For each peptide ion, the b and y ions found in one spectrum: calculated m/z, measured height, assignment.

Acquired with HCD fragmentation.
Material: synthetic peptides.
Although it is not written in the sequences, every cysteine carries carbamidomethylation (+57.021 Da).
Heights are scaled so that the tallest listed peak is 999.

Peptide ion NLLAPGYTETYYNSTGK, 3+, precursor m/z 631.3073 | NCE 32
147.11 681 (y1)
204.13 329 (y2)
228.13 999 (b2)
305.18 269 (y3)
335.16 91 (y6²⁺)
341.22 624 (b3)
392.21 274 (y4)
467.22 105 (y8²⁺)
506.26 304 (y5)
582.26 73 (y10²⁺)
669.32 515 (y6)
740.83 94 (y13²⁺)
832.38 531 (y7)
933.43 440 (y8)
1062.47 107 (y9)
1163.52 83 (y10)

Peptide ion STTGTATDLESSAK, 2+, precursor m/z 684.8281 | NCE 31
147.11 311 (y1)
189.09 384 (b2)
305.18 110 (y3)
392.21 299 (y4)
448.20 88 (b5)
521.26 255 (y5)
590.79 118 (y12²⁺)
634.34 240 (y6)
749.37 401 (y7)
850.42 999 (y8)
921.45 857 (y9)
1022.50 433 (y10)
1079.52 723 (y11)
1180.57 479 (y12)

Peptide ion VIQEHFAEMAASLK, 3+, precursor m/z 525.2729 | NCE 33
147.11 642 (y1)
213.16 619 (b2)
260.20 308 (y2)
304.16 28 (b5²⁺)
310.68 29 (y6²⁺)
341.22 83 (b3)
347.23 452 (y3)
413.22 24 (b7²⁺)
418.27 360 (y4)
470.26 25 (b4)
477.74 16 (b8²⁺)
489.30 484 (y5)
552.78 981 (y10²⁺)
607.32 105 (b5)
617.30 185 (y11²⁺)
620.34 416 (y6)
681.33 527 (y12²⁺)
737.87 999 (y13²⁺)
749.39 365 (y7)
754.39 50 (b6)
820.42 726 (y8)
825.43 45 (b7)
954.47 119 (b8)
967.49 596 (y9)
1104.55 248 (y10)
1233.59 98 (y11)

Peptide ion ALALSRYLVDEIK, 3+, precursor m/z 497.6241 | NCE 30
147.11 201 (y1)
185.13 238 (b2)
256.17 51 (b3)
260.20 222 (y2)
389.24 53 (y3)
504.27 40 (y4)
518.30 47 (y8²⁺)
561.81 114 (y9²⁺)
603.33 33 (y5)
618.35 230 (y10²⁺)
653.87 999 (y11²⁺)
710.41 61 (y12²⁺)
716.42 7 (y6)
879.48 6 (y7)

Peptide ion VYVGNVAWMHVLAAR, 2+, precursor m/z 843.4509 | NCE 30
175.12 131 (y1)
246.16 144 (y2)
263.14 565 (b2)
317.19 151 (y3)
430.28 128 (y4)
527.78 56 (y9²⁺)
529.35 107 (y5)
533.27 144 (b5)
577.32 50 (y10²⁺)
632.34 63 (b6)
634.34 98 (y11²⁺)
662.85 217 (y12²⁺)
666.40 236 (y6)
703.38 42 (b7)
712.39 304 (y13²⁺)
793.92 108 (y14²⁺)
797.45 354 (y7)
983.52 576 (y8)
1054.56 999 (y9)
1153.63 217 (y10)
1157.56 47 (b10)
1267.67 118 (y11)
1324.69 460 (y12)
1423.76 165 (y13)

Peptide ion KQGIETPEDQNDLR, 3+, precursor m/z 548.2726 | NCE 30
175.12 138 (y1)
257.16 42 (b2)
278.66 29 (b5²⁺)
288.20 657 (y2)
323.17 41 (y5²⁺)
329.18 47 (b6²⁺)
377.71 16 (b7²⁺)
380.68 36 (y6²⁺)
403.23 158 (y3)
427.27 157 (b4)
442.23 20 (b8²⁺)
493.73 999 (y8²⁺)
499.74 20 (b9²⁺)
517.27 418 (y4)
544.25 83 (y9²⁺)
556.31 386 (b5)
563.77 9 (b10²⁺)
645.33 310 (y5)
657.36 912 (b6)
693.83 20 (y12²⁺)
760.36 635 (y6)
883.45 108 (b8)
889.40 260 (y7)
986.45 225 (y8)
998.48 54 (b9)
1126.54 9 (b10)

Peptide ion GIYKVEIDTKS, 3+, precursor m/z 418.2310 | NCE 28
106.05 75 (y1)
171.11 288 (b2)
225.61 12 (y4²⁺)
234.14 201 (y2)
282.16 22 (y5²⁺)
334.18 19 (b3)
335.19 451 (y3)
450.22 303 (y4)
460.26 292 (y8²⁺)
462.27 13 (b4)
541.79 999 (y9²⁺)
561.34 48 (b5)
563.30 166 (y5)
574.32 6 (b10²⁺)
598.33 6 (y10²⁺)
690.38 142 (b6)
692.35 234 (y6)
791.41 562 (y7)
919.51 37 (y8)

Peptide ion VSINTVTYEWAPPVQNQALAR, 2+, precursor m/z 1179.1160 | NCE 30
175.12 40 (y1)
515.28 48 (b5)
547.31 24 (y10²⁺)
672.38 25 (y6)
800.44 37 (y7)
996.56 51 (y9)
1007.50 27 (b9)
1093.61 999 (y10)
1164.65 230 (y11)
1264.62 41 (b11)
1350.73 160 (y12)
1479.77 91 (y13)
1642.83 64 (y14)
1743.88 84 (y15)

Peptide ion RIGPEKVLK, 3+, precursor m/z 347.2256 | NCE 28
147.11 239 (y1)
180.14 7 (y3²⁺)
212.64 13 (b4²⁺)
244.18 37 (y4²⁺)
260.20 217 (y2)
270.19 89 (b2)
327.21 999 (b3)
357.23 55 (y6²⁺)
359.27 183 (y3)
385.74 22 (y7²⁺)
390.74 161 (b7²⁺)
424.27 40 (b4)
442.28 11 (y8²⁺)
447.28 65 (b8²⁺)
487.36 136 (y4)
553.31 375 (b5)
616.40 82 (y5)
681.40 184 (b6)
713.46 9 (y6)
770.48 12 (y7)
780.47 51 (b7)
883.56 6 (y8)

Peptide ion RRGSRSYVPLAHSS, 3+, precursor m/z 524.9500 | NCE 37
106.05 68 (y1)
157.11 14 (b2²⁺)
193.08 75 (y2)
330.14 63 (y3)
481.77 101 (b8²⁺)
530.29 59 (b9²⁺)
586.84 302 (b10²⁺)
602.31 26 (y11²⁺)
622.35 999 (b11²⁺)
690.88 29 (b12²⁺)